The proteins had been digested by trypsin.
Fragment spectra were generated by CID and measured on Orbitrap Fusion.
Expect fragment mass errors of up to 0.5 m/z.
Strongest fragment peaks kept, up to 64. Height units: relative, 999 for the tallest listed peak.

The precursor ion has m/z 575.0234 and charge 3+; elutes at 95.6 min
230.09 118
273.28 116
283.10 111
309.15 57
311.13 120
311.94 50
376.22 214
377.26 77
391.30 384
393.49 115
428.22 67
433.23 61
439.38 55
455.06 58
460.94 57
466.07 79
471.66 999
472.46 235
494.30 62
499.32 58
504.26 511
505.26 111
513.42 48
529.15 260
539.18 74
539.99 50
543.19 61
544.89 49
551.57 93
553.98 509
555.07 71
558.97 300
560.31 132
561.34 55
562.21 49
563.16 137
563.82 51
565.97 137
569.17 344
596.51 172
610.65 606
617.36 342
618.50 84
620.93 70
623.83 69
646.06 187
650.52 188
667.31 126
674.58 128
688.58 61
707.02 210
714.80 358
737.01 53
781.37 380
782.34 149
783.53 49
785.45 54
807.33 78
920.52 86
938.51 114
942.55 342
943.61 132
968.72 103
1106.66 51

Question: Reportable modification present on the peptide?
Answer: Yes, the peptide is modified: a TMT 6/10/11-plex tag on K4 and a TMT 6/10/11-plex tag on K10.

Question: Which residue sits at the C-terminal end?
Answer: Lysine, written K.

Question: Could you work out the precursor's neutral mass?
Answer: A neutral mass of 1722.048 Da follows from (m/z − 1.00728) × 3.

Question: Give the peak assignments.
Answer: 283.10 a2 | 309.15 y3^2 | 311.13 b2 | 376.22 y1 | 377.26 y1 iso1 | 391.30 b4^2 | 471.66 y6^2 or y8^3 | 504.26 y2 | 505.26 y2 iso1 | 544.89 b7-H2O^2 | 553.98 b7^2 | 569.17 precursor-H2O^3 | 610.65 b8^2 | 617.36 y3 | 618.50 y3 iso1 | 650.52 y7^2 | 674.58 b9^2 | 707.02 y8^2 | 781.37 b4 | 782.34 b4 iso1 | 942.55 y6 | 943.61 y6 iso1 | 1106.66 b7

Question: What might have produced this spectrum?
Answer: YFLK(+229.16)PEVLQK(+229.16)
ID confidence: 99%